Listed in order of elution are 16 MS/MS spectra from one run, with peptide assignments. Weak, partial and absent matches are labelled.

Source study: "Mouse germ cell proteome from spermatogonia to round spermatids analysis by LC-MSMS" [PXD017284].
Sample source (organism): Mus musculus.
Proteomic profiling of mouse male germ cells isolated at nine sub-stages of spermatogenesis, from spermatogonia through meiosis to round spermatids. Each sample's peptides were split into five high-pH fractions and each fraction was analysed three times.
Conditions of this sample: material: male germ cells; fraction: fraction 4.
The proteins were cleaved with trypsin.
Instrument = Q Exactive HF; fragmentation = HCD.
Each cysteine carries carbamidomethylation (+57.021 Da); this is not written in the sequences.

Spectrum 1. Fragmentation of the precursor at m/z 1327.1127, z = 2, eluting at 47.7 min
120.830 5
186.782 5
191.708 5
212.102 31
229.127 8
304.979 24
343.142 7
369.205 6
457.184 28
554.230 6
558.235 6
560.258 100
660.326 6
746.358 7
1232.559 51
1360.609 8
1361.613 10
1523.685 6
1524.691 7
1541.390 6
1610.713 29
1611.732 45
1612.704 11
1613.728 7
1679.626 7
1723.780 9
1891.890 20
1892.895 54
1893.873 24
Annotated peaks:
560.258 y4
746.358 y6
1232.559 y11
1360.609 y12
1523.685 y13
1610.713 y14
1723.780 y15
1891.890 y17
212.102 internal PN
343.142 internal PNM
457.184 internal PNMN
1361.613 y12 isotope
1524.691 y13 isotope
1892.895 y17 isotope
Best candidate: TTTPNMNPAISYQPQSSSSVPCQR at M+2 (prob. 0.90)

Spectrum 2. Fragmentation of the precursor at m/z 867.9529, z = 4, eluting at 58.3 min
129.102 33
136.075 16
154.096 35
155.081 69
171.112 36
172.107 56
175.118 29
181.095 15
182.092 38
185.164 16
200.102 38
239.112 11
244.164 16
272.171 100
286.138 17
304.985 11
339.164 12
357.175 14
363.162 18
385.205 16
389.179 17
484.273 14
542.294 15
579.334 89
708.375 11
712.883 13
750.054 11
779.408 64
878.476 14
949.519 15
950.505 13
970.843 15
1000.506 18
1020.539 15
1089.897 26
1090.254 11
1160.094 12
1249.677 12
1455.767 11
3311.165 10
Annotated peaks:
175.118 y1
579.334 y5
708.375 y6
779.408 y7
878.476 y8
949.519 y9
1020.539 y10
1455.767 y30^2
970.843 y30^3
200.102 b2
182.092 b2-H2O
172.107 a2
155.081 internal PG
171.112 internal AV
357.175 internal PTAS
136.075 immonium Y
Best candidate: QAPTASPASSAGHAVEVRPGLYLGGAAAVAEPGHLR at M+3 (prob. 0.90)

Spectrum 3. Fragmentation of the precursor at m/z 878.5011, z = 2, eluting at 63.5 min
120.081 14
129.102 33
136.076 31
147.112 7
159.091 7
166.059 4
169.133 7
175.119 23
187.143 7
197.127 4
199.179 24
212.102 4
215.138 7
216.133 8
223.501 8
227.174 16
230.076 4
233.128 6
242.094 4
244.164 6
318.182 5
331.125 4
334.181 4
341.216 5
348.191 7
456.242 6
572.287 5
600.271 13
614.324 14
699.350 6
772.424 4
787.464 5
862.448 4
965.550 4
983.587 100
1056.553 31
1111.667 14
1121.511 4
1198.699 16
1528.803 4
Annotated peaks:
175.119 y1
787.464 y7
983.587 y9
1111.667 y10
1198.699 y11
1528.803 y14
227.174 b2
341.216 b3
456.242 b4
772.424 b7
199.179 a2
169.133 internal PV-CO
197.127 internal PV
216.133 internal SK
230.076 internal ND
331.125 internal NDT
Best candidate: LLNDTSKPVGLLLSER at M+1 (prob. 0.99)

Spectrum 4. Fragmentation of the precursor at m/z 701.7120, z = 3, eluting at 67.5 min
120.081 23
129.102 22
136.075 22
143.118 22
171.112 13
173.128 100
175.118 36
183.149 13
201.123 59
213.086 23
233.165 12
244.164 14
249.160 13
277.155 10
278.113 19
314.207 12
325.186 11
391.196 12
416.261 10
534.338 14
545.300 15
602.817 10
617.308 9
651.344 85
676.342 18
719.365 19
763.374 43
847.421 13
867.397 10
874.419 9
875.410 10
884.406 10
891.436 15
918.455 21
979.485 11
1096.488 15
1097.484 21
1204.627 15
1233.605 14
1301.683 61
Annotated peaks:
175.118 y1
534.338 y4
325.186 y5^2
979.485 y8
1204.627 y10
602.817 y10^2
1301.683 y11
651.344 y11^2
201.123 b2
314.207 b3
719.365 y6-NH3
847.421 y7-H2O
173.128 a2
249.160 internal LY-CO
277.155 internal LY
278.113 internal YN
391.196 internal LYN
120.081 immonium F
136.075 immonium Y
Best candidate: TVLYNPLPPKNESDVFLR at M+1 (prob. 0.90)

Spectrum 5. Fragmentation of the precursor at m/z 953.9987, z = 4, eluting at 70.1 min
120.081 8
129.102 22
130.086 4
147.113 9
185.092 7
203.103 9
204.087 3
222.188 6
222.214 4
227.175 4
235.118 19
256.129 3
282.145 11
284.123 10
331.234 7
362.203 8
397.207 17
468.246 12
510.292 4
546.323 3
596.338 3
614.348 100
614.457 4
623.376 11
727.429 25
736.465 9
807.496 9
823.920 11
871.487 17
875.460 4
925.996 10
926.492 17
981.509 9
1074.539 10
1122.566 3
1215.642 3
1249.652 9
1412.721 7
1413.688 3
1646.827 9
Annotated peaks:
147.113 y1
362.203 y3
546.323 y5
871.487 y8
925.996 y18^2
203.103 b2
981.509 b18^2
129.102 y1-H2O
130.086 y1-NH3
185.092 b2-H2O
256.129 internal PSA
282.145 internal PPS
397.207 internal PLDA
510.292 internal PLDAI
926.492 y18^2 isotope
Best candidate: TTIPHALLTWRPTSGEAEPPSPSAVSEKPLDAISQK at M+1 (prob. 0.60)

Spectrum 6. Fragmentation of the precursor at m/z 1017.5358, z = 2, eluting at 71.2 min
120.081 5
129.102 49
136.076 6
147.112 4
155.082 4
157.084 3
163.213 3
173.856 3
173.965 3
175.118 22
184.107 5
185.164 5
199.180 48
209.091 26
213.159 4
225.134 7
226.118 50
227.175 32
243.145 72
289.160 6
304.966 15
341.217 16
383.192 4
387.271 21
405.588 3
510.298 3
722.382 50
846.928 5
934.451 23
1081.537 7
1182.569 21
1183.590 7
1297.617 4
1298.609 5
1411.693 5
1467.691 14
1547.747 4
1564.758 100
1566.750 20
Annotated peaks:
175.118 y1
387.271 y3
722.382 y6
934.451 y8
1081.537 y9
1182.569 y10
1297.617 y11
1467.691 y13
1564.758 y14
846.928 y15^2
227.175 b2
341.217 b3
1547.747 y14-NH3
199.180 a2
155.082 internal PG
185.164 internal VL-CO
213.159 internal VL
243.145 internal NK
383.192 internal PGLD
120.081 immonium F
136.076 immonium Y
1298.609 y11 isotope
Best candidate: LINKPGLDTFPDYGDVLR at M+1 (prob. 0.99)

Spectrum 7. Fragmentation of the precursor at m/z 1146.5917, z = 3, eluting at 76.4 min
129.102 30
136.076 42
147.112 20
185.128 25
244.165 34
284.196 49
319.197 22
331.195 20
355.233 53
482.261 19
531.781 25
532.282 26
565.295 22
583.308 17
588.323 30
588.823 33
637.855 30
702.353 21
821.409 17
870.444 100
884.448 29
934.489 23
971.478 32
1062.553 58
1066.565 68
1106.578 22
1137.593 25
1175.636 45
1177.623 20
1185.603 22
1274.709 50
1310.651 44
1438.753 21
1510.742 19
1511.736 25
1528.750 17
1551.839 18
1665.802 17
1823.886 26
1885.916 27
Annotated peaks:
147.112 y1
244.165 y2
331.195 y3
565.295 y5
702.353 y6
870.444 y8
1066.565 y10
1510.742 y14
821.409 b9
934.489 b10
1062.553 b11
531.781 b11^2
1175.636 b12
588.323 b12^2
1274.709 b13
637.855 b13^2
129.102 y1-H2O
355.233 internal LQI
136.076 immonium Y
532.282 b11^2 isotope
588.823 b12^2 isotope
1511.736 y14 isotope
Best candidate: KGVFTGSSGLQIVYLSGTESLDEPVPAHSFSPK at M+3 (prob. 0.90)

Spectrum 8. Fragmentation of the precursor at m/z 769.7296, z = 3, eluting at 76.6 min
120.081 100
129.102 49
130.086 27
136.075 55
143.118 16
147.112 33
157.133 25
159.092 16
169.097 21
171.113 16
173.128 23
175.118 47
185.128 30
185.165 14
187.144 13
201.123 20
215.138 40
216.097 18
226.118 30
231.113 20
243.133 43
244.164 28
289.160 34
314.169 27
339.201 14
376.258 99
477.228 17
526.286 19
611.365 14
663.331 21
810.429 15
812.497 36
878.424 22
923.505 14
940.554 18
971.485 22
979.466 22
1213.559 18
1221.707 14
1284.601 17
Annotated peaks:
147.112 y1
477.228 y4
663.331 y6
878.424 y8
979.466 y9
1213.559 y11
1284.601 y12
243.133 b2
314.169 b3
810.429 b8
923.505 b9
129.102 y1-H2O
130.086 y1-NH3
215.138 a2
339.201 internal PQI
120.081 immonium F
Best candidate: LEALASPQIVASFTSQSVDQSK at M+1 (prob. 0.99)

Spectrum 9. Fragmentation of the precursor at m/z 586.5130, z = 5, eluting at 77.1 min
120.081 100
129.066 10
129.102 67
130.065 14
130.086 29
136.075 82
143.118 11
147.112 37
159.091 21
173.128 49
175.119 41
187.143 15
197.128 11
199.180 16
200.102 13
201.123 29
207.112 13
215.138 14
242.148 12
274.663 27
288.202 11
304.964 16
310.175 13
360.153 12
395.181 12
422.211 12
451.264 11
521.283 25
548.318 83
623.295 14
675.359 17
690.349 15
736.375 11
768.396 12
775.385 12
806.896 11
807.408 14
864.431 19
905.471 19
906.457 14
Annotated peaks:
147.112 y1
310.175 y2
806.896 y14^2
422.211 b4
521.283 b5
675.359 b7
129.102 y1-H2O
130.086 y1-NH3
242.148 internal GIA
136.075 immonium Y
Best candidate: NIHGVPGIAQLTLSSLAEHHEVLAEYK at M+2 (prob. 0.60)

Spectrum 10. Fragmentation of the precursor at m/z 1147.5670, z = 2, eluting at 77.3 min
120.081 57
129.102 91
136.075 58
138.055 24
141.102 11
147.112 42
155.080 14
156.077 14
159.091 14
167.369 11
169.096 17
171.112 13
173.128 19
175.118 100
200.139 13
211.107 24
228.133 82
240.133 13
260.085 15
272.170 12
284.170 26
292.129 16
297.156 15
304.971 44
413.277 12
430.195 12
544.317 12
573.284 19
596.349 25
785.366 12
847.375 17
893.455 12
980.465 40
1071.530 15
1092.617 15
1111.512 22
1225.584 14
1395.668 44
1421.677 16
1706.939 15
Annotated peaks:
147.112 y1
284.170 y2
544.317 y4
893.455 y7
980.465 y8
1111.512 y9
1395.668 y12
228.133 b2
785.366 b8
129.102 y1-H2O
211.107 b2-NH3
200.139 a2
171.112 internal LG
260.085 internal GSD
120.081 immonium F
136.075 immonium Y
Best candidate: VQLGGSDQLGNIMSGYEFIHK at M+1 (prob. 0.90)

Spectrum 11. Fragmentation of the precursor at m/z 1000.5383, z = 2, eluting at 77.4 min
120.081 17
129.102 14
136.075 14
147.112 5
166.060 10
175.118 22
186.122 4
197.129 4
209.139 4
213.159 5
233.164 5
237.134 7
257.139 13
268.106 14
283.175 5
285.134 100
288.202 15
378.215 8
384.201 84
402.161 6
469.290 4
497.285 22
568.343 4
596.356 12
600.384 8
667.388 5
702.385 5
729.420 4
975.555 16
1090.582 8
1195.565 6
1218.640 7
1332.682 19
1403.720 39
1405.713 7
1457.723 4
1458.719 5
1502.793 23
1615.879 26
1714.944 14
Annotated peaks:
175.118 y1
600.384 y5
729.420 y6
975.555 y8
1090.582 y9
1218.640 y10
1332.682 y11
1403.720 y12
1502.793 y13
1615.879 y14
1714.944 y15
285.134 b2
384.201 b3
497.285 b4
596.356 b5
667.388 b6
257.139 a2
469.290 a4
209.139 internal HV-CO
213.159 internal VL
237.134 internal HV
120.081 immonium F
Best candidate: FHVLVANQDFVENVLVR at M+1 (prob. 0.99)

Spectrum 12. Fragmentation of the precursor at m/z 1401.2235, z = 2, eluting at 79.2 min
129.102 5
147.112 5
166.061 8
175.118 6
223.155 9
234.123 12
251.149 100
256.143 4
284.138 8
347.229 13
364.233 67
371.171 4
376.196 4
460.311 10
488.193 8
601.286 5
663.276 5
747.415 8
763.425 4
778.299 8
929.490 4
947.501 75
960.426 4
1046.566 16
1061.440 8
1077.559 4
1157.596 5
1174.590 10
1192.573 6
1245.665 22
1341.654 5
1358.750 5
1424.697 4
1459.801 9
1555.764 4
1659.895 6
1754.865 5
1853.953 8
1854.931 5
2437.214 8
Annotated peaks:
147.112 y1
347.229 y3
460.311 y4
763.425 y7
947.501 y9
1046.566 y10
1245.665 y12
1358.750 y13
1459.801 y14
1659.895 y16
1077.559 y20^2
2437.214 y22
251.149 b2
364.233 b3
1341.654 b11
1555.764 b13
1754.865 b15
1853.953 b16
129.102 y1-H2O
929.490 y9-H2O
1157.596 y11-NH3
1424.697 b12-H2O
223.155 a2
256.143 internal PW-CO
284.138 internal PW
371.171 internal PWS
663.276 internal PWSYE
778.299 internal PWSYED
Best candidate: LHIPWSYEDSLTIAQVPSSTDISLK at M+1 (prob. 0.99)

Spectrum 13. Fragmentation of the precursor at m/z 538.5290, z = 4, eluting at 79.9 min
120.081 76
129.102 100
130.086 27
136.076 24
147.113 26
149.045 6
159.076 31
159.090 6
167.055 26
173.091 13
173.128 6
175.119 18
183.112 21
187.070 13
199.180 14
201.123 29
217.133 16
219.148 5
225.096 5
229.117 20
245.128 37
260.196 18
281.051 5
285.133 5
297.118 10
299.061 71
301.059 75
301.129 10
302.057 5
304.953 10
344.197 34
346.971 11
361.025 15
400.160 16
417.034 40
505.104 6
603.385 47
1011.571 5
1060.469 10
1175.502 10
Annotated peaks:
147.113 y1
260.196 y2
603.385 y5
229.117 b2
129.102 y1-H2O
130.086 y1-NH3
201.123 a2
344.197 internal PFV
400.160 internal FDH
120.081 immonium F
Best candidate: LDAEFDHFVVDMKPFVLK at M+1 (prob. 0.60)

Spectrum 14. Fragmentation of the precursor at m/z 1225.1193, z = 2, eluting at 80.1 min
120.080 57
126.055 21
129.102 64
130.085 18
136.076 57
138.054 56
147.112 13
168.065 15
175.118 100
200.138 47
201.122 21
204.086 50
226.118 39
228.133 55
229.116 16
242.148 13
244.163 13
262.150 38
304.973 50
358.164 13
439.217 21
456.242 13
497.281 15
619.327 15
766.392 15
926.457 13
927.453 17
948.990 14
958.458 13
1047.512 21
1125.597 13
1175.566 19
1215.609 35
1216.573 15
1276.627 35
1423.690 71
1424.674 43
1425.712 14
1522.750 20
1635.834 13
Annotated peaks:
175.118 y1
619.327 y5
766.392 y6
1047.512 y9
1175.566 y10
1276.627 y11
1423.690 y12
1522.750 y13
1635.834 y14
228.133 b2
456.242 b4
439.217 b4-NH3
200.138 a2
1215.609 p-H2O^2
201.122 internal LD-CO
229.116 internal LD
120.080 immonium F
Best candidate: QVLDLEDLVFTQGSHFMANKR at M+1 (prob. 0.99)

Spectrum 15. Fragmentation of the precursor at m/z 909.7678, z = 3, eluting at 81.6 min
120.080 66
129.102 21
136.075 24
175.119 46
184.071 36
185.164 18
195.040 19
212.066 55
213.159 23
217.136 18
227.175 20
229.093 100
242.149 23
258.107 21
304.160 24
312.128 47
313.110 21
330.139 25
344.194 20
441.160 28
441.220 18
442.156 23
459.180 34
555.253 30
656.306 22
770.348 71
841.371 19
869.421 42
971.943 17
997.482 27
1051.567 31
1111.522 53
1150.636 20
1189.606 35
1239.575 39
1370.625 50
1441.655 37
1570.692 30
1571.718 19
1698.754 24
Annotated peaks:
175.119 y1
304.160 y2
441.220 y3
555.253 y4
656.306 y5
770.348 y6
869.421 y7
997.482 y8
1111.522 y9
1239.575 y10
1370.625 y11
1441.655 y12
1570.692 y13
1698.754 y14
971.943 y16^2
229.093 b2
330.139 b3
459.180 b4
841.371 y14-NH3^2
212.066 b2-NH3
312.128 b3-H2O
313.110 b3-NH3
442.156 b4-NH3
185.164 internal LV-CO
213.159 internal LV
227.175 internal IL
242.149 internal LQ
258.107 internal QE
Best candidate: NNTEILVMLQEAMQNQVNTNHER at M+1 (prob. 0.99)

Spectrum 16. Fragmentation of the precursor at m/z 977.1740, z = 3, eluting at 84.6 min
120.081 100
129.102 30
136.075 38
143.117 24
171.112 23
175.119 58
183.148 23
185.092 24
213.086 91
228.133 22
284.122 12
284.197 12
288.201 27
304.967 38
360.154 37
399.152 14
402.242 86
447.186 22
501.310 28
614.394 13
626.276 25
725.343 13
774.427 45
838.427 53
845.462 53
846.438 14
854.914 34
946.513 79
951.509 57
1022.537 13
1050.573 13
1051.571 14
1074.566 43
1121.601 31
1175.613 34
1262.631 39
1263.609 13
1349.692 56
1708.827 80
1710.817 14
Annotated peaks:
175.119 y1
288.201 y2
402.242 y3
501.310 y4
614.394 y5
774.427 y6
845.462 y7
946.513 y8
1074.566 y9
1175.613 y10
1262.631 y11
1349.692 y12
1708.827 y15
854.914 y15^2
284.122 b3
399.152 b4
626.276 b6
725.343 b7
838.427 b8
951.509 b9
1050.573 b10
1121.601 b11
143.117 internal VA-CO
171.112 internal VA
185.092 internal PD-CO
213.086 internal PD
228.133 internal QV
284.197 internal LVA
360.154 internal PDF
447.186 internal PDFS
120.081 immonium F
1051.571 b10 isotope
Best candidate: GPEDQVVLLVAVPDFSSTQTACLVNLR at M+1 (prob. 0.99)